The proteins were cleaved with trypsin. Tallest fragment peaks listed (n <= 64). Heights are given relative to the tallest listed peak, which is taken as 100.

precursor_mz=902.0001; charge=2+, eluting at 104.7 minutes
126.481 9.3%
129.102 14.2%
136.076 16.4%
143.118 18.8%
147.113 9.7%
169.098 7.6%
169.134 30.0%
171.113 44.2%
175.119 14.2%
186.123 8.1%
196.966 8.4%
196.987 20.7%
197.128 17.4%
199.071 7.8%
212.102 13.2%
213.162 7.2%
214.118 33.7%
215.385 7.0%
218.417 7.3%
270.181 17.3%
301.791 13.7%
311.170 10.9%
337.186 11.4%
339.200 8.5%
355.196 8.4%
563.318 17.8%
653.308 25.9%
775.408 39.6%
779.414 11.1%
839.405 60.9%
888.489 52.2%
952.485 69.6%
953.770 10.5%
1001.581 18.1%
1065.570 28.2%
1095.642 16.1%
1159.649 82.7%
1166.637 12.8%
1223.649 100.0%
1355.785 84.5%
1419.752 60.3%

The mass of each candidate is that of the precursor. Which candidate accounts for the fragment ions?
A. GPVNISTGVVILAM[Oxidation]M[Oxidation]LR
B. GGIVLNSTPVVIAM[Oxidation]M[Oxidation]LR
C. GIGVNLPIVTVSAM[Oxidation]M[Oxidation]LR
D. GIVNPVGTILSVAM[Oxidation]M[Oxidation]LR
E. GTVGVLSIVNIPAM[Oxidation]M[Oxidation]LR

The answer is D. Ion matches (b and y): 2 for A, 2 for B, 4 for C, 10 for D and 2 for E.

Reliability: very strong
Assignments:
143.118	a_2
169.134	PV-28 internal
171.113	b_2
175.119	y_1
186.123	VN-28 internal
197.128	PV internal
212.102	NP internal
214.118	VN internal
270.181	b_3
311.170	VNP internal
355.196	PVGT internal
563.318	b_6-17
653.308	y_5
775.408	y_7-64
839.405	y_7
888.489	y_8-64
952.485	y_8
1001.581	y_9-64
1065.570	y_9
1159.649	y_11-64
1166.637	y_10
1223.649	y_11
1419.752	y_13